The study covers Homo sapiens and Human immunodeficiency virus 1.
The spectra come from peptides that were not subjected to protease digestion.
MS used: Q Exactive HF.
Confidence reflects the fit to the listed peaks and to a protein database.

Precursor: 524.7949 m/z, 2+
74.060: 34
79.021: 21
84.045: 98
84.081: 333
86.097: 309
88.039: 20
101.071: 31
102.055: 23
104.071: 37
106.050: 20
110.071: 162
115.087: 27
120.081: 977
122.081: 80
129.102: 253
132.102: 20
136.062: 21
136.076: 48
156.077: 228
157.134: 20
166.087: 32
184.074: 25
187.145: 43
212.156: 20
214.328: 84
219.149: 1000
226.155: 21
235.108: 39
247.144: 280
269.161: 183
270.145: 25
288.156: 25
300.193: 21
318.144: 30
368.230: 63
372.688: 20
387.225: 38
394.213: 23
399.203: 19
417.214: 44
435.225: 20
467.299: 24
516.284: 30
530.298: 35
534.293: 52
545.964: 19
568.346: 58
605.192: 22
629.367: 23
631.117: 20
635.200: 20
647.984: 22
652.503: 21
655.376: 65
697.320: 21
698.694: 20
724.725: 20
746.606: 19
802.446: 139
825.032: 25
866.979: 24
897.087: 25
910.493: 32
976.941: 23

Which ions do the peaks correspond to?
156.077 = y1; 269.161 = y2; 368.230 = y3; 467.299 = y4; 568.346 = y5; 655.376 = y6; 802.446 = y7; 247.144 = b2; 394.213 = b3; 219.149 = a2; 516.284 = p-17^2+; 235.108 = FS internal; 270.145 = STV-18 internal; 288.156 = STV internal; 300.193 = TVV internal; 387.225 = STVV internal; 435.225 = VFST internal; 74.060 = imm(T); 86.097 = imm(L/I); 110.071 = imm(H); 120.081 = imm(F)

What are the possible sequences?
FVFSTVVIH
Match probability: 0.99

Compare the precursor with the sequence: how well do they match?
The calculated m/z equals 524.7949; accordingly, the error equals -0.1 ppm.